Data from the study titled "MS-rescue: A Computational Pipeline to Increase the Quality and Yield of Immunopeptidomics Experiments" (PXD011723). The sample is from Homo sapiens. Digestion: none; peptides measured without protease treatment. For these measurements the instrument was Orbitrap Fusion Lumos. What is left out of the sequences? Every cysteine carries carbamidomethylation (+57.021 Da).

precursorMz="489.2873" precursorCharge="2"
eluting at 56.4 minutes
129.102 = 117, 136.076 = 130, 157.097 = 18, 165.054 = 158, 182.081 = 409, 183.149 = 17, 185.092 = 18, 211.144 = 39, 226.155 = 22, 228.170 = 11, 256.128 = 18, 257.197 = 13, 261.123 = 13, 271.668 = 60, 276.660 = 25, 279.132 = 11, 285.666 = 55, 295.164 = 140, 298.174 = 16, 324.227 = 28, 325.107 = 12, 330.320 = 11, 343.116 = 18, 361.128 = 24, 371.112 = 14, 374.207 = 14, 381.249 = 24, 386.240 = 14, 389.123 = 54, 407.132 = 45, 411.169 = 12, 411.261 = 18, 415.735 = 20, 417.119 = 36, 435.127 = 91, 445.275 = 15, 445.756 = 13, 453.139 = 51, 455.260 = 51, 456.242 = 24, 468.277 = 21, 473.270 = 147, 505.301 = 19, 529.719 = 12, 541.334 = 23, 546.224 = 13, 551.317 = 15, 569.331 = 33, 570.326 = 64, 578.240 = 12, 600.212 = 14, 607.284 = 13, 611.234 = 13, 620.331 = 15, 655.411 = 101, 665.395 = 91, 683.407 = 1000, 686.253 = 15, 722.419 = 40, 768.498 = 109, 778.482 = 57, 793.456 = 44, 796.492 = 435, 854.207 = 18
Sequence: KVSASPLLY
Posterior probability: 0.99
Modified residues: none
Molecular formula: C46H76N10O13
Precursor mass error: +0.7 ppm
Cleavages seen: 6 of 8
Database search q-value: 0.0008
Order not shown by the fragments: K1-V2, S3-A4
Peak assignments: 182.081 y1, 295.164 y2, 505.301 y4, 228.170 b2, 386.240 b4, 473.270 b5, 570.326 b6, 285.666 b6^2, 683.407 b7, 796.492 b8, 211.144 b2-NH3, 298.174 b3-NH3, 455.260 b5-H2O, 456.242 b5-NH3, 276.660 b6-H2O^2, 665.395 b7-H2O, 778.482 b8-H2O, 445.275 a5, 655.411 a7, 768.498 a8, 157.097 int(SP-CO), 185.092 int(SP), 256.128 int(ASP), 324.227 int(PLL), 411.261 int(SPLL), 136.076 imm(Y)